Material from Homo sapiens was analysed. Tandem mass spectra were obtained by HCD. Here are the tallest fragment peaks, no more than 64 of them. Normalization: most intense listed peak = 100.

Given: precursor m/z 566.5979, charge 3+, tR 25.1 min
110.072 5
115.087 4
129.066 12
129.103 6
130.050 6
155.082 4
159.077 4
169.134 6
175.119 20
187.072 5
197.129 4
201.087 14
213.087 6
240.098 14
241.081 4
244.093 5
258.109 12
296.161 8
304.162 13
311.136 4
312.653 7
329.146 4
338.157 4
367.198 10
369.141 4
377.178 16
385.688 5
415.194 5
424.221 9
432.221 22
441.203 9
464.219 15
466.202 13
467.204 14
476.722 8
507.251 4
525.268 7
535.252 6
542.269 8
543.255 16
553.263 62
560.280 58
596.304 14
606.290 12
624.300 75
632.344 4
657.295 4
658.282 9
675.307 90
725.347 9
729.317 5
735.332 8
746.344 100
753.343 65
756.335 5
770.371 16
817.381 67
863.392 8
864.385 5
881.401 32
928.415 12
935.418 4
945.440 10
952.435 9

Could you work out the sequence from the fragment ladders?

The precursor at m/z 566.5979 with charge 3+ has a neutral mass of 1696.772 Da.

y series (read from the C-terminus; start 19.018, water plus a proton):
y1 175.119: +156.101 = R
y2 304.162: +129.043 = E
y3 432.221: +128.059 = Q
y4 560.280: +128.059 = Q
y5 675.307: +115.027 = D
y6 746.344: +71.037 = A
y7 817.381: +71.037 = A
y8 945.440: +128.059 = Q
Last y ion to MH+: 752.34 = a gap (residues unknown)

b series, N-terminal residue first, counted from a proton (1.007):
b 296.161: +295.154 = a gap (residues unknown)
b 367.198: +71.037 = A
b 424.221: +57.023 = G
b 553.263: +129.042 = E
b 624.300: +71.037 = A
b 753.343: +129.043 = E
b 881.401: +128.058 = Q
b 952.435: +71.034 = A

Result: [gap 295.154]AGEAEQAADQQER, incomplete where a mass is shown.

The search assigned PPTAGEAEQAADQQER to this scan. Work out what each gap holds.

PPT weighs 295.153, for the gap of 295.154.
Peptide mass: 1696.765 Da (calculated).

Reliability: 0.99
Matched peaks: 746.344 -> y6, 675.307 -> y5, 624.300 -> b7, 817.381 -> y7, 753.343 -> b8, 553.263 -> b6, 560.280 -> y4, 881.401 -> b9, 432.221 -> y3, 175.119 -> y1, 543.255 -> y4-NH3, 464.219 -> y8-H2O++, 240.098 -> int. EQ-H2O, 201.087 -> int. EA, 596.304 -> a7, 304.162 -> y2, 258.109 -> int. EQ, 928.415 -> y8-NH3, 129.066 -> int. AG, 606.290 -> b7-H2O, 945.440 -> y8, 367.198 -> b4, 658.282 -> y5-NH3, 952.435 -> b10, 725.347 -> a8, 424.221 -> b5, 542.269 -> y4-H2O, 863.392 -> b9-H2O, 735.332 -> b8-H2O, 296.161 -> b3, 525.268 -> a6, 535.252 -> b6-H2O, 729.317 -> y6-NH3, 187.072 -> int. GE, 415.194 -> y3-NH3, 244.093 -> int. DQ, 935.418 -> b10-NH3, 338.157 -> y5++, 329.146 -> int. AEQ, 311.136 -> int. AEQ-H2O, 657.295 -> y5-H2O, 159.077 -> int. GE-CO